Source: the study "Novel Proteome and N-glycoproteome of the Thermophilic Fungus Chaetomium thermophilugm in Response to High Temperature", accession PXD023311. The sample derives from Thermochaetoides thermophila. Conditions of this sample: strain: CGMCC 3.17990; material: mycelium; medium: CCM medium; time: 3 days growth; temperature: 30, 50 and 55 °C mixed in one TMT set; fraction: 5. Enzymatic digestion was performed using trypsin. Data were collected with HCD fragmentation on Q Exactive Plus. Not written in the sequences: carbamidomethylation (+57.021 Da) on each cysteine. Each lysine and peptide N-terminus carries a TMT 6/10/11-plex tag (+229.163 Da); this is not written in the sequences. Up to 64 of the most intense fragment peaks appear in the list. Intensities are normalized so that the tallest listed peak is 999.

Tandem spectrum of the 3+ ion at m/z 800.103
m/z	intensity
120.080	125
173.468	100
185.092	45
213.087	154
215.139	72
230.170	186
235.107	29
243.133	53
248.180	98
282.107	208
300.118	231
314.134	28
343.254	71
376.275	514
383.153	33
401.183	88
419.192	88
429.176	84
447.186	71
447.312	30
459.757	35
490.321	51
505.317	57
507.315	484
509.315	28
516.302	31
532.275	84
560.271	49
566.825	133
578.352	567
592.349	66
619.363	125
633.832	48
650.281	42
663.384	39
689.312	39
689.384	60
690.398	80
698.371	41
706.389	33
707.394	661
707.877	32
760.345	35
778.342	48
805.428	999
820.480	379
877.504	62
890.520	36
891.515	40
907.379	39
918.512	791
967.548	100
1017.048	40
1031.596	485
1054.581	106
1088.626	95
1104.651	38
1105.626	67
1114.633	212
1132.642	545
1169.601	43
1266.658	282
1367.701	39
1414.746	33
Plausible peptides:
1) LFEADLLTPDSFLEAMK: 0.99
Theoretical neutral mass: 2397.2907 Da
Intensity explained: 83%
Bonds covered: 16 of 16
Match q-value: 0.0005
Protein: NAD-dependent epimerase/dehydratase domain-containing protein (CTHT_0049530, G0SBA6)
Position in protein: 70-86
Fragment assignments: 376.275 -> y1+ +K; 507.315 -> y2+ +M; 578.352 -> y3+ +A; 707.394 -> y4+ +E; 820.480 -> y5+ +L; 967.548 -> y6+ +F; 1054.581 -> y7+ +S; 1169.601 -> y8+ +D; 1266.658 -> y9+ +P; 633.832 -> y9++; 1367.701 -> y10+ +T; 343.254 -> b1+ +L; 490.321 -> b2+ +F; 619.363 -> b3+ +E; 690.398 -> b4+ +A; 805.428 -> b5+ +D; 918.512 -> b6+ +L; 1031.596 -> b7+ +L; 1132.642 -> b8+ +T; 689.384 -> y4-H2O+; 1114.633 -> b8-H2O+; 890.520 -> a6+; 1104.651 -> a8+; 185.092 -> int(PD-CO); 213.087 -> int(PD); 215.139 -> int(LT); 235.107 -> int(SF); 243.133 -> int(LE); 282.107 -> int(PDS-H2O); 300.118 -> int(PDS); 314.134 -> int(TPD); 447.186 -> int(PDSF); 560.271 -> int(PDSFL); 689.312 -> int(PDSFLE); 120.080 -> imm F; 230.170 -> whole tag